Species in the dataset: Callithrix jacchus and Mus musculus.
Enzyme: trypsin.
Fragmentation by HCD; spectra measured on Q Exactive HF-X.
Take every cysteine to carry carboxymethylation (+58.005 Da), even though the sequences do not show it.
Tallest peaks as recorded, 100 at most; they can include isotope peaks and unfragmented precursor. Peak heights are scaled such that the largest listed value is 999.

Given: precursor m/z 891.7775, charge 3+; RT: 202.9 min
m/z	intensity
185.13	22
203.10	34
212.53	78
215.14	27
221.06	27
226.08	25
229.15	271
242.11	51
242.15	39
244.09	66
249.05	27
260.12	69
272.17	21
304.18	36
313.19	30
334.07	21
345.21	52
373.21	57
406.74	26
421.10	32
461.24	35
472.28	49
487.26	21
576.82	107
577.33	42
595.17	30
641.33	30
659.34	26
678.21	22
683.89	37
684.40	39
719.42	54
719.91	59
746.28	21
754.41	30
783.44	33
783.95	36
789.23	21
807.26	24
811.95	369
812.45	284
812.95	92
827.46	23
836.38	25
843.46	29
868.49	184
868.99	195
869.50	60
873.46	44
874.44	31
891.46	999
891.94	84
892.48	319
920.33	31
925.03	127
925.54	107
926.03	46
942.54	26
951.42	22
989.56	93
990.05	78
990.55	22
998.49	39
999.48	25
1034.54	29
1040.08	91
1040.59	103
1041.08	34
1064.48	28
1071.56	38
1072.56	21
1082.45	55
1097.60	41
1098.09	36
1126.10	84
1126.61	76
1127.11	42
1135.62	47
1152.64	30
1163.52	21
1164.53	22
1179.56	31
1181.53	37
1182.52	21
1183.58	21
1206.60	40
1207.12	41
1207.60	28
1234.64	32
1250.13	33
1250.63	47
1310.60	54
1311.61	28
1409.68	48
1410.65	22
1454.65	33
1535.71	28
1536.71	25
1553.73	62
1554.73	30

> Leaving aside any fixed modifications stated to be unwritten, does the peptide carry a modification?
No reportable modification.

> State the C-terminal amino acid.
R = arginine.

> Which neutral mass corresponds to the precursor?
By the relation M = (m/z − 1.00728) × 3, M is 2672.311 Da.

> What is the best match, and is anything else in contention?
{"SSSCGDTELLGQATLPVGSPSRPLSR": 0.99}

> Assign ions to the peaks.
TL internal at 215.14, SC-28 internal at 221.06, GSP internal at 242.11, b3-18 at 244.09, SC internal at 249.05, CGD internal at 334.07, y7^2 at 406.74, SCGD internal at 421.10, y4 at 472.28, y11^2 at 576.82, y11^2 13C at 577.33, b6 at 595.17, b7-18 at 678.21, y13^2 at 683.89, y13^2 13C at 684.40, y14^2 at 719.42, y15^2 at 783.44, b8-18 at 807.26, y16^2 at 811.95, y16^2 13C at 812.45, y16^2 13C2 at 812.95, y17^2 at 868.49, y17^2 13C at 868.99, y17^2 13C2 at 869.50, b9-18 at 920.33, y18^2 at 925.03, y18^2 13C at 925.54, y18^2 13C2 at 926.03, y19^2 at 989.56, y19^2 13C at 990.05, y20^2 at 1040.08, y20^2 13C at 1040.59, y21^2 at 1097.60, y21^2 13C at 1098.09, y22^2 at 1126.10, y22^2 13C at 1126.61, y22^2 13C2 at 1127.11, y11-17 at 1135.62, y11 at 1152.64, b24^2 at 1206.60, b24^2 13C at 1207.12, y24^2 at 1250.13, y24^2 13C at 1250.63

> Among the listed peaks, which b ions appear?
b6 and b24.

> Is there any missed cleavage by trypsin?
There are none.